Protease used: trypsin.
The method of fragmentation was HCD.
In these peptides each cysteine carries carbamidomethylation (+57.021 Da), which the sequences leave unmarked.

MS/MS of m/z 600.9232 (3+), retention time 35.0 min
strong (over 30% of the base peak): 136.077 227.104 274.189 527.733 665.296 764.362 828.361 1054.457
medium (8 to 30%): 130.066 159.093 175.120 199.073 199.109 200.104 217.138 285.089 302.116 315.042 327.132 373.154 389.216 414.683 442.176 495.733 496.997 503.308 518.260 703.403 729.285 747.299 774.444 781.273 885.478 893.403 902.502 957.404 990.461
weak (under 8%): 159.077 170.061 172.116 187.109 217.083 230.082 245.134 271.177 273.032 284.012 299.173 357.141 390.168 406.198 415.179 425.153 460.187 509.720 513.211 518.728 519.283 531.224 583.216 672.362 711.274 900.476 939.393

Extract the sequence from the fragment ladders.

The precursor at m/z 600.9232 with charge 3+ has a neutral mass of 1799.748 Da.

Reading the y ions from the C-terminus, with water plus a proton (19.018) as the start:
y1 175.120: +156.102 = R
y2 274.189: +99.069 = V
y3 389.216: +115.027 = D
y4 518.260: +129.044 = E
y5 665.296: +147.036 = M(+15.99)
y6 828.361: +163.065 = Y
y7 957.404: +129.043 = E
y8 1054.457: +97.053 = P
Last y -> MH+ (whole peptide): 746.30 = an unread stretch

b series read N-terminus first; origin at a proton (1.007):
b2 302.116: +301.109 = tentatively D + W, order unknown
b3 373.154: +71.038 = A
b4 460.187: +87.033 = S
b5 531.224: +71.037 = A
b7 747.299: +216.075 = tentatively D + T, or E + S, order unknown

Putting the steps together: <gap 301.109>ASA<gap 216.075>PEYM[Oxidation]EDVR. This is not a full sequence.

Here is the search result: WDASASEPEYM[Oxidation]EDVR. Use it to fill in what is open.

WD weighs 301.106, for the gap of 301.109.
SE weighs 216.075, for the gap of 216.075.
Calculated mass 1799.731 Da; observed 1799.748 Da.

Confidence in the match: very high, 99%
Assigned peaks: imm Y 136.08; int. AS 159.08; imm W 159.09; y1 175.12; int. SE-H2O 199.07; int. EP-CO 199.11; int. SE 217.08; int. EP 227.10; y2 274.19; b2 302.12; b3 373.15; y3 389.22; int. PEY 390.17; y6 2+ 414.68; b4-H2O 442.18; b4 460.19; y8-CH4SO 2+ 495.73; b5-H2O 513.21; y4 518.26; y8-H2O 2+ 518.73; y8 2+ 527.73; b5 531.22; y5 665.30; b7-H2O 729.29; b7 747.30; y6-CH4SO 764.36; int. PEYM[Oxidation]ED 781.27; y6 828.36; y7-CH4SO 893.40; y7-H2O 939.39; y7 957.40; y8-CH4SO 990.46; y8 1054.46